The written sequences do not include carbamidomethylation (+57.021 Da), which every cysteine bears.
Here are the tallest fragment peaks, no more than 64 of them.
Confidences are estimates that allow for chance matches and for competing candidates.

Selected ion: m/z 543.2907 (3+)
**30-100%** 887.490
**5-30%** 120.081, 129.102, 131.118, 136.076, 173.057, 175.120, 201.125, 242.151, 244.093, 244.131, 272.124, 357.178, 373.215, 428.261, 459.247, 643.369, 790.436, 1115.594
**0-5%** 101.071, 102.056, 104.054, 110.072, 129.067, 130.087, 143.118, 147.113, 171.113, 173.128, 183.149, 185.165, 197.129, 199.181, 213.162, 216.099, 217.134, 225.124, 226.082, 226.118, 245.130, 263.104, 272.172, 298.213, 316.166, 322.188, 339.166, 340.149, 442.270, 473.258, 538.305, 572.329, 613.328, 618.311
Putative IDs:
1. DGVLQDIPFALHFR 99%
Mods: none
Chemical formula: C76H114N20O20
Calculated monoisotopic mass: 1626.8518 Da
Error: -1.0 ppm
Source protein: HECT-type E3 ubiquitin transferase (Tb06.4M18.810, Q584R9)
Protein positions: 900-913
Annotated peaks:
* 175.120 = y1
* 322.188 = y2
* 459.247 = y3
* 572.329 = y4
* 643.369 = y5
* 790.436 = y6
* 887.490 = y7
* 1115.594 = y9
* 173.057 = b2
* 272.124 = b3
* 613.328 = y10-18^2+
* 244.131 = a3
* 185.165 = int VL-28
* 213.162 = int VL
* 216.099 = int QD-28
* 217.134 = int PF-28
* 242.151 = int LQ
* 244.093 = int QD
* 245.130 = int PF
* 316.166 = int PFA
* 357.178 = int LQD
* 101.071 = immonium Q
* 110.072 = immonium H
* 120.081 = immonium F

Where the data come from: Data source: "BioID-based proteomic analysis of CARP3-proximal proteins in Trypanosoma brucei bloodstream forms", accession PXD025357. Sample species: Trypanosoma brucei. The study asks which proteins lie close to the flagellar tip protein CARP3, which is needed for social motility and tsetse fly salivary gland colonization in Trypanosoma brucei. Protein cleavage by trypsin. Source instrument: Q Exactive. Processing: isotope clusters collapsed and converted to charge 1; other peaks left as measured.